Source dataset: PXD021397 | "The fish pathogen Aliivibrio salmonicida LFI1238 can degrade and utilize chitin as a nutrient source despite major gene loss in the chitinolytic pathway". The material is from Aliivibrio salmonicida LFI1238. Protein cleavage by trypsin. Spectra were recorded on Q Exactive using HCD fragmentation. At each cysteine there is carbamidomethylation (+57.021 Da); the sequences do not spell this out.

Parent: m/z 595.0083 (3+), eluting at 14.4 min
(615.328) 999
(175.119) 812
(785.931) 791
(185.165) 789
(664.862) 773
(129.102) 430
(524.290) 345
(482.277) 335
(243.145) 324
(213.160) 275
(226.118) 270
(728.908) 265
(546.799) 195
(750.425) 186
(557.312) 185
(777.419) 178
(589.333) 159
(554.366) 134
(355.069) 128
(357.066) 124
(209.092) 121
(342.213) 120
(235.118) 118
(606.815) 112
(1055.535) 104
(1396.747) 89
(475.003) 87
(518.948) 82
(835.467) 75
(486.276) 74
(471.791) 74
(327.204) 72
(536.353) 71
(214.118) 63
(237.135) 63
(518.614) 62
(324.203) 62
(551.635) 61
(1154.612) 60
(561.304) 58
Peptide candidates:
1) LVNKVHEGRPHILDR (prob. 99%)
Mods: none | Elemental formula: C78H131N27O21 | Mass error: +1.0 ppm | Explained intensity: 81% | Bonds covered: 9 of 14 | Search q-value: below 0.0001 | Organism: Aliivibrio salmonicida | Stretches of unproven order: G8-R9, P10-D14
Peak identities:
175.119	y1
185.165	a2
213.160	b2
214.118	int VN
235.118	int PH
237.135	int VH
243.145	int NK
327.204	b3
342.213	int VNK
482.277	y8²⁺
486.276	y12³⁺
524.290	y13³⁺
536.353	b5-H2O
546.799	y9²⁺
554.366	b5
557.312	b10-NH3²⁺
589.333	precursor-NH3³⁺
606.815	y10-NH3²⁺
615.328	y10²⁺
664.862	y11²⁺
728.908	y12²⁺
750.425	y6
777.419	y13-NH3²⁺
785.931	y13²⁺
835.467	y14²⁺